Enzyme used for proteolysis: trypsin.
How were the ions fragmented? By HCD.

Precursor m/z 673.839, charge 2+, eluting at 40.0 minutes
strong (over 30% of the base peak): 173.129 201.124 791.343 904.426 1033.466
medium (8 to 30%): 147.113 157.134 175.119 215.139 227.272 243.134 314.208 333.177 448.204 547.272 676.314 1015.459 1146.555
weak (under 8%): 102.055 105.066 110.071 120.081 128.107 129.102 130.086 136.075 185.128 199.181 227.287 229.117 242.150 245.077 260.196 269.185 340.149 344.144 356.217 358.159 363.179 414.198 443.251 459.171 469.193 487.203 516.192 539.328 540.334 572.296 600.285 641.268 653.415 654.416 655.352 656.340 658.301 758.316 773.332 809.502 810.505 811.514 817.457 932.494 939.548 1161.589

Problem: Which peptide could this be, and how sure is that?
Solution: SIIEIDEVDGEK
Estimated probability: 99%

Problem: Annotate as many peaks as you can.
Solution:
102.06	immonium E
129.10	y1-H2O
130.09	y1-NH3
147.11	y1
173.13	a2
201.12	b2
215.14	int. IE-CO
229.12	int. ID
243.13	int. IE
245.08	int. DE
314.21	b3
333.18	y3
340.15	int. EID-H2O
344.14	int. DEV
356.22	int. IIE
358.16	int. EID
443.25	b4
448.20	y4
459.17	int. DEVD
487.20	int. EIDE
547.27	y5
658.30	y6-H2O
676.31	y6
773.33	y7-H2O
791.34	y7
904.43	y8
1015.46	y9-H2O
1033.47	y9
1146.56	y10

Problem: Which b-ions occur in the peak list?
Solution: b2, b3 and b4.

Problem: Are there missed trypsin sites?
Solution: It has none.